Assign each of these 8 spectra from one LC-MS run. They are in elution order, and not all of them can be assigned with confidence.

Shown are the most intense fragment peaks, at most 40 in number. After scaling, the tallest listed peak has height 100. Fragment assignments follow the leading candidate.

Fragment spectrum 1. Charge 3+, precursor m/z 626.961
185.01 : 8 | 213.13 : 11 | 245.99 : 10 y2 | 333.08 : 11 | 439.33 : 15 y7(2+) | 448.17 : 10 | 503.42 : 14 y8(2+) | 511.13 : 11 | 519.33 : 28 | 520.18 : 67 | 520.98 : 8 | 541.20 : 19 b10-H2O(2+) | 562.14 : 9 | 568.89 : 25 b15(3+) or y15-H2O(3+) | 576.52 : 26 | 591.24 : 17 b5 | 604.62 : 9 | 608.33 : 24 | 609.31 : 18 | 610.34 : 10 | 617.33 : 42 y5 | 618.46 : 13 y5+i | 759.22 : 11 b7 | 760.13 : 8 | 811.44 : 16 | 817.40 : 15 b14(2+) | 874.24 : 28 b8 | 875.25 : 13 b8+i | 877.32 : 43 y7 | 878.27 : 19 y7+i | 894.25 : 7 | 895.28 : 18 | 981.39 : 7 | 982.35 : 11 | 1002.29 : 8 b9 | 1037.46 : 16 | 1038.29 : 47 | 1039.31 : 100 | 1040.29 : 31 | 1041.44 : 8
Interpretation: REDCSPADKPYIEEAR (fairly confident)
Monoisotopic mass: 1877.8578 Da; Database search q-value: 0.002

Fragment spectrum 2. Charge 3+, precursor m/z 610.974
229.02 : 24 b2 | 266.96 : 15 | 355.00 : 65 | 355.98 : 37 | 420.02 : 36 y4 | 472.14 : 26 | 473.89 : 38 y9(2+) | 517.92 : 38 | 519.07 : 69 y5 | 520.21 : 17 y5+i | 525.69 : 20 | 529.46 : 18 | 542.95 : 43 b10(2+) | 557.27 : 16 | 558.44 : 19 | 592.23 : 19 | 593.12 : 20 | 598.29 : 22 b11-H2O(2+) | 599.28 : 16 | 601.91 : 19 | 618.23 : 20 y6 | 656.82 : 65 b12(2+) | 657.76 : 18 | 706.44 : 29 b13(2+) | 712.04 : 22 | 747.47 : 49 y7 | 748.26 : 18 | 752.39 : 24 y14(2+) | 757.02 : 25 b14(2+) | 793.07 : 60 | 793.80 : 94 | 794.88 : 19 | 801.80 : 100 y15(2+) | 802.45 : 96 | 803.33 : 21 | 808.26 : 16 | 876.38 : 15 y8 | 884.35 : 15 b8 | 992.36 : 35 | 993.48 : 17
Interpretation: VEVVRDGEAEEVVTN[+0.9840]GK (fairly confident)
Monoisotopic mass: 1829.9007 Da; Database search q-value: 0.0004

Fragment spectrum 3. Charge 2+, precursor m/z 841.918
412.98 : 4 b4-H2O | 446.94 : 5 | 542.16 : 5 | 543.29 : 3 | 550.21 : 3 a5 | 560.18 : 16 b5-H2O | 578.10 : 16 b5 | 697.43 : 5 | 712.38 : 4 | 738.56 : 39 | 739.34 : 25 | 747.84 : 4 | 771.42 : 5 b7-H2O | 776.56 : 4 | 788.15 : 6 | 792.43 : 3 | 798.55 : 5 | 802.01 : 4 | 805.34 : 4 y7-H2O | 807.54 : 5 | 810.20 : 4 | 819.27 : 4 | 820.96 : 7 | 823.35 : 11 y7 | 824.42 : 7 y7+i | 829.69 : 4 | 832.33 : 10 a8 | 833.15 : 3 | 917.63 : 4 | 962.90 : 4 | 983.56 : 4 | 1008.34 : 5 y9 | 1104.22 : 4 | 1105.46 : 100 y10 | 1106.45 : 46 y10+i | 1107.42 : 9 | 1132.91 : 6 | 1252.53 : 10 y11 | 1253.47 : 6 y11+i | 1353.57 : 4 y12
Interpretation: LSQ[+0.9840]TFPNADFAEITK (fairly confident)
Monoisotopic mass: 1681.8199 Da; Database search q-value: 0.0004

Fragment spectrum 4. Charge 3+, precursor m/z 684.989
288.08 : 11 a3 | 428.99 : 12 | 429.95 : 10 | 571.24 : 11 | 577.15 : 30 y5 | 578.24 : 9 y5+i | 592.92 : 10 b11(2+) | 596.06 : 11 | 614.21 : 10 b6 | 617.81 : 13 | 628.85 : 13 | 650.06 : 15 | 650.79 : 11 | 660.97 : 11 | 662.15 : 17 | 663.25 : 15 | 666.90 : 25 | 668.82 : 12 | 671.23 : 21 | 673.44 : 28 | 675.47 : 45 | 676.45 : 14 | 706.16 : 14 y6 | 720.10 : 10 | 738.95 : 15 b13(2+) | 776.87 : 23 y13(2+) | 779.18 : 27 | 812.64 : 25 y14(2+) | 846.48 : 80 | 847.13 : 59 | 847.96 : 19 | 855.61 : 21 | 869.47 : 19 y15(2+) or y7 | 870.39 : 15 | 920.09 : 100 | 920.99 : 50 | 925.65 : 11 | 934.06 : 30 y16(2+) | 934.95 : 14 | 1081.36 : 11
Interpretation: N[+0.9840]AENAIEALKEYEPEM[+15.9949]GK (tentative) or NAEN[+0.9840]AIEALKEYEPEM[+15.9949]GK (doubtful) or N[+0.9840]AENAIEALKEYEP[+15.9949]EMGK (doubtful)
Same sequence; the site is what is uncertain.

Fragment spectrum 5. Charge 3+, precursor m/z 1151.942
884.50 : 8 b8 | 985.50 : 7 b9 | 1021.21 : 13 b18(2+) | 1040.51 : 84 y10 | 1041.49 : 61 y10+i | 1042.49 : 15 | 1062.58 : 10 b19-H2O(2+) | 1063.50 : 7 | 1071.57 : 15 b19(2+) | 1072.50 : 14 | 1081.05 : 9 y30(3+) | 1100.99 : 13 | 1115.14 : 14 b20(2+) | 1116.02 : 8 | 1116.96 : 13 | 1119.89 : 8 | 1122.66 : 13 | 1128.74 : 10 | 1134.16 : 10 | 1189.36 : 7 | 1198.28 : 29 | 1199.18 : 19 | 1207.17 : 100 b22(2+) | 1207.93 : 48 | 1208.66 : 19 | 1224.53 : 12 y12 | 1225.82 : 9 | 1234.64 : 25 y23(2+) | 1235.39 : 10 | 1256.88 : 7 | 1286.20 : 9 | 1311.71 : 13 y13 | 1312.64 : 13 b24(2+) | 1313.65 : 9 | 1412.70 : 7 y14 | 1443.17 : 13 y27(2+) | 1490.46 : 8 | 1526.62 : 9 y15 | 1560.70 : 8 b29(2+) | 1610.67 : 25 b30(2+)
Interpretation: VLKEVESVTPEHC[+57.0215]IFASNTSALPINQIAAVSK with an M+1 precursor (fairly confident)
Monoisotopic mass: 3451.8021 Da

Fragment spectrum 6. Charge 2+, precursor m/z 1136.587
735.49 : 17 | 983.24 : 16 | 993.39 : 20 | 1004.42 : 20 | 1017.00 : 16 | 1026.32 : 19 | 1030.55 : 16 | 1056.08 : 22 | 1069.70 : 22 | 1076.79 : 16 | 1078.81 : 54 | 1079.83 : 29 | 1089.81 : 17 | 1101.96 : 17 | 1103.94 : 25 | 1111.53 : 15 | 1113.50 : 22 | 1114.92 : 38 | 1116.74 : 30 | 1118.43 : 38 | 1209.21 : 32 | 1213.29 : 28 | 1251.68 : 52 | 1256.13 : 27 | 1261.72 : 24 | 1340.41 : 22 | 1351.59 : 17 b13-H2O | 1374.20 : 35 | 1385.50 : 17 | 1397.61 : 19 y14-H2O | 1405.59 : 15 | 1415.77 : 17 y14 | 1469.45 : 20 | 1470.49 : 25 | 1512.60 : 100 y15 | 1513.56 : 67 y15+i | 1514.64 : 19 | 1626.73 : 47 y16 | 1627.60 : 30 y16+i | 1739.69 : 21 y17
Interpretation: NFSAIINPPQACILAIGASEDK (tentative)

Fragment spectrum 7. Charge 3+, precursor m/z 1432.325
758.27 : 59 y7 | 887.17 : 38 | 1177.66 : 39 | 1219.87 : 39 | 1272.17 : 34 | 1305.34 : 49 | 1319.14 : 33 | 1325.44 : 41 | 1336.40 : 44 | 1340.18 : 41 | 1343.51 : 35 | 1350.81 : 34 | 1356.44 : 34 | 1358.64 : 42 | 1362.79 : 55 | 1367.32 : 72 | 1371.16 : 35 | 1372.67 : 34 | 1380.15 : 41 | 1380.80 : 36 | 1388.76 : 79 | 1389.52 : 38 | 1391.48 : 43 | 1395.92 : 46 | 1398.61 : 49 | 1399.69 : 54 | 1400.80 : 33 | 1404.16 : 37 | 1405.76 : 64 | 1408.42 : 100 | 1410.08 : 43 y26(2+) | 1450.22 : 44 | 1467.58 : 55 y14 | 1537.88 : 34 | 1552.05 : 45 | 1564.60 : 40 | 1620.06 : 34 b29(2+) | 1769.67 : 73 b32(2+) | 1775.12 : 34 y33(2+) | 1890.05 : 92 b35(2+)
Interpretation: EMQENDASMQNVVFDYLHATAFQGTPLAQ[+0.9840]AVEGPSENVR (tentative)

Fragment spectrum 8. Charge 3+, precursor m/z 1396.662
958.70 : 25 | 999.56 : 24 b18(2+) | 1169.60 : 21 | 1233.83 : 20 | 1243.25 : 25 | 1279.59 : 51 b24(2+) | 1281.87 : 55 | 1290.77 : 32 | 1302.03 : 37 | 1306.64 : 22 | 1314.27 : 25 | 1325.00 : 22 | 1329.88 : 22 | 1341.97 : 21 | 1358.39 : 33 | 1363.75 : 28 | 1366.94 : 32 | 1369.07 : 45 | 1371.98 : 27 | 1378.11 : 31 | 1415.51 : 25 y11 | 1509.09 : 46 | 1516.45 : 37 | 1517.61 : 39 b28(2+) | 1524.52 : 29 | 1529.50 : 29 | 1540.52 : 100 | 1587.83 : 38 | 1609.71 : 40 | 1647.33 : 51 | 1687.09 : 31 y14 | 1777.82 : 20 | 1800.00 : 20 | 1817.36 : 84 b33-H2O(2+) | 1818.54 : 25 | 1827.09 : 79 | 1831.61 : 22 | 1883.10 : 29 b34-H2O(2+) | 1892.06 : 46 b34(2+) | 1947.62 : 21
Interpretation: MLGQTPTKEELDAIIEEVDEDGSGTIDFEEFLVMMVR with an M+1 precursor (tentative) or MLGQ[+0.9840]TPTKEELDAIIEEVDEDGSGTIDFEEFLVMMVR (doubtful)
The extra dalton could be deamidation or an isotope peak.

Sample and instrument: The protein sample was treated with trypsin for digestion. The fragmentation method was CID. Expect fragment mass errors of up to 0.5 m/z.